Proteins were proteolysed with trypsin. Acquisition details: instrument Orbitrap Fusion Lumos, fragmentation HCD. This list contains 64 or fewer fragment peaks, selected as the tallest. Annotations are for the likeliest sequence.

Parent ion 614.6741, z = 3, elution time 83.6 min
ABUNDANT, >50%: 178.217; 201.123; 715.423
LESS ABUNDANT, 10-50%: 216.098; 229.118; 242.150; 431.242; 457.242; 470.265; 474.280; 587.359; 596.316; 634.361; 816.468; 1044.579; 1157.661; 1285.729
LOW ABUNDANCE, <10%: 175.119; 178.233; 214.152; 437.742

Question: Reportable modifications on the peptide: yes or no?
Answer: Yes, specifically a diglycine remnant of ubiquitin on K15.

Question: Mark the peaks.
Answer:
| m/z | ion |
|---|---|
| 175.119 | y1 |
| 474.280 | y3 |
| 587.359 | y4 |
| 715.423 | y6 |
| 816.468 | y7 |
| 1044.579 | y9 |
| 1157.661 | y10 |
| 1285.729 | y11 |
| 229.118 | b2 |
| 634.361 | y11-H2O++ |
| 201.123 | a2 |
| 216.098 | SQ internal |
| 242.150 | QL internal |
| 457.242 | SQLQ internal |

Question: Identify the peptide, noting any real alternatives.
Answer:
#1 DISQLQIDLTGALGK[+114.0429]R - almost certain, 99%

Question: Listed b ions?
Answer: b2.

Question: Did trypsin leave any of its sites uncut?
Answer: There are none.

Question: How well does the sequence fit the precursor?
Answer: Against the calculated m/z of 614.6742, the error is -0.1 ppm.